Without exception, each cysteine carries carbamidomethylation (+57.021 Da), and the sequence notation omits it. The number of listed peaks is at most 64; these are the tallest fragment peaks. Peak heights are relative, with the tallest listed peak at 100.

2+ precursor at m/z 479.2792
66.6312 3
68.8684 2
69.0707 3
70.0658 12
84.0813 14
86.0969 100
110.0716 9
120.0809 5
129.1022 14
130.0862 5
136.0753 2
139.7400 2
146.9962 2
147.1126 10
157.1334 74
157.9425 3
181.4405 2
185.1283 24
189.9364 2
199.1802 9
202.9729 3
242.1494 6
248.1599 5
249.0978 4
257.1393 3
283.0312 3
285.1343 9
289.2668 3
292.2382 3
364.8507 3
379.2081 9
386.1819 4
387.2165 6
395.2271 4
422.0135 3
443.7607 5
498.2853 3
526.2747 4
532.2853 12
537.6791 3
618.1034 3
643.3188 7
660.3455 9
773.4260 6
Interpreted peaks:
mz,ion
147.1126,y1 +K
248.1599,y2 +T
395.2271,y3 +F
532.2853,y4 +H
660.3455,y5 +Q
773.4260,y6 +I
387.2165,y6 2+
443.7607,y7 2+ +L
185.1283,b2 +AL
129.1022,y1-H2O
130.0862,y1-NH3
643.3188,y5-NH3
157.1334,a2
242.1494,int IQ
257.1393,int HF-CO
285.1343,int HF
379.2081,int IQH
386.1819,int HFT
526.2747,int IQHF
84.0813,imm. K-NH3
86.0969,imm. L/I
110.0716,imm. H
120.0809,imm. F
First choice: ALIQHFTK 99%
PTMs: none
Bond coverage: 7 of 7
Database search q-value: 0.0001
Protein match: 4-hydroxy-2-oxoglutarate aldolase, mitochondrial (HOGA1, A0A671WT36)
Observed mass: 956.544 Da
Residues whose order the peaks leave open: none

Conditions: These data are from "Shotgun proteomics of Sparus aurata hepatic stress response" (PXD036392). Sample: Sparus aurata. Recorded for this sample: material: liver; trial: overcrowding; time: 54 days. The protein sample was treated with trypsin for digestion. The instrument in this experiment was Q Exactive.